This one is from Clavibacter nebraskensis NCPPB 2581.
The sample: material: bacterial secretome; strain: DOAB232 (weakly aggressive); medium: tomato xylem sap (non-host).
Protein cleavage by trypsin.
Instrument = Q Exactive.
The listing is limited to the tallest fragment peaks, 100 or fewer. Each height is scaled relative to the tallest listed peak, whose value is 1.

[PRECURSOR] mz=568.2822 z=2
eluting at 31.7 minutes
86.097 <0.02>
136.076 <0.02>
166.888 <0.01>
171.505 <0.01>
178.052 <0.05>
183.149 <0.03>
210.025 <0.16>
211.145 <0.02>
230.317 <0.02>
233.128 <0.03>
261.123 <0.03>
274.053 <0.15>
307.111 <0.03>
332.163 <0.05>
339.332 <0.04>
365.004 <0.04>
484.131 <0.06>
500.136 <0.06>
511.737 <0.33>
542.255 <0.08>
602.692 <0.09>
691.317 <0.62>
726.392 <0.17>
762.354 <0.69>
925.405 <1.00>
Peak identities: 691.32 [y5], 762.35 [y6], 511.74 [y8^2+], 211.15 [b2], 542.26 [b5-NH3], 183.15 [a2], 233.13 [PY-CO internal], 261.12 [PY internal], 86.10 [imm. L/I], 136.08 [imm. Y]
Candidate sequences:
  LPYANEC[+57.0215]LR [99%]
Modifications: carbamidomethylation on C7; Molecular formula: C49H78N14O15S; Precursor mass error: +0.6 ppm; Share of listed intensity explained: 49%; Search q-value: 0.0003; From protein: Endoglucanase (cel, A0AAI9EL30); Protein positions: 104-112; Protein's organism: Clavibacter nebraskensis; Observed mass: 1134.550 Da